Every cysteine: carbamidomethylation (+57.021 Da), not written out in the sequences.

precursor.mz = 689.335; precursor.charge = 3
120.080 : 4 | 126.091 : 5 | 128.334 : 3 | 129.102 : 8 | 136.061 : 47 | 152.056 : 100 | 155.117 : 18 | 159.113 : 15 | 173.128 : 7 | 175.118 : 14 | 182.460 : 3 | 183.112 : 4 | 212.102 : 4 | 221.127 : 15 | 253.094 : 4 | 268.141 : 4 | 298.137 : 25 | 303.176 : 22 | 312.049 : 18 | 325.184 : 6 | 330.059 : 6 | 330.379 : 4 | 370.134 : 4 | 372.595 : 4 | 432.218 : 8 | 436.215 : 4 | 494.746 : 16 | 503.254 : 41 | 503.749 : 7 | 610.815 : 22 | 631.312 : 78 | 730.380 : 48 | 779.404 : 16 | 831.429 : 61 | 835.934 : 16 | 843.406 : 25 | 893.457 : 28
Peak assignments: y_1+ 175.118 | y_2+ 303.176 | y_3+ 432.218 | y_4+ 503.254 | y_5+ 631.312 | y_6+ 730.380 | y_7+ 831.429 | y_14++ 779.404 | y_15++ 835.934 | y_16++ 893.457 | b_2-H3PO4+ 183.112 | b_3-H3PO4+ 298.137 | a_2+ 253.094
Best candidate: S(ph)LDLDRGPSTLTVQAEQR
Reliability: 99%
Modifications: phosphorylation on S1; Protein: Transmembrane protein 200A (TMEM200A, Q86VY9); Species: Homo sapiens; Stretches of unproven order: S1-L2, D5-L11

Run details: The origin of the sample is Homo sapiens. The peptides come from proteins digested with trypsin. The instrument in this experiment was Q Exactive Plus.